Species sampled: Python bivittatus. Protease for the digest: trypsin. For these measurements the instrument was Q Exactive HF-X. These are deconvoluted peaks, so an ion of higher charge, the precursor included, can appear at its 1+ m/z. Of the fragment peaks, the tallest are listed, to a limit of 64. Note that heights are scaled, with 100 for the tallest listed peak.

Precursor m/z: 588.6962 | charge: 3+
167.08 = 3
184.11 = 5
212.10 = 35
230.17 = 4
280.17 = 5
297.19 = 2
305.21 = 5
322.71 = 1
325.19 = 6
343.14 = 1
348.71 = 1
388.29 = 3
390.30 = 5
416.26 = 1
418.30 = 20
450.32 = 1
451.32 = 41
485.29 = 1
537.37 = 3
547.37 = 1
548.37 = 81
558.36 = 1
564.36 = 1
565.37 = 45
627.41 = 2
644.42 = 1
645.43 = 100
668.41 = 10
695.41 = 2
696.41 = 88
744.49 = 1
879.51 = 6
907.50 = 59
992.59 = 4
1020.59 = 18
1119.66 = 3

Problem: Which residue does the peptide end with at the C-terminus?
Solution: K = lysine.

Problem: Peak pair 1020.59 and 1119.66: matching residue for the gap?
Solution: The spacing of 99.07 matches valine (V), whose residue mass is 99.07.

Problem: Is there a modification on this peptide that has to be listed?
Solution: Yes, the peptide is modified: a TMTpro tag on the N-terminus and a TMTpro tag on K10.

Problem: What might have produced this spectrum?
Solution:
1. (+304.21)-LFMPNLVPPK(+304.21)	99%

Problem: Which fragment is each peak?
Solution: 451.32 is y1 | 548.37 is y2 | 645.43 is y3 | 744.49 is y4 | 418.30 is b1 | 565.37 is b2 | 696.41 is b3 | 907.50 is b5 | 1020.59 is b6 | 1119.66 is b7 | 627.41 is y3-H2O | 390.30 is a1 | 537.37 is a2 | 668.41 is a3 | 879.51 is a5 | 992.59 is a6 | 184.11 is int PN-CO | 212.10 is int PN | 325.19 is int PNL | 343.14 is int MPN | 305.21 is intact tag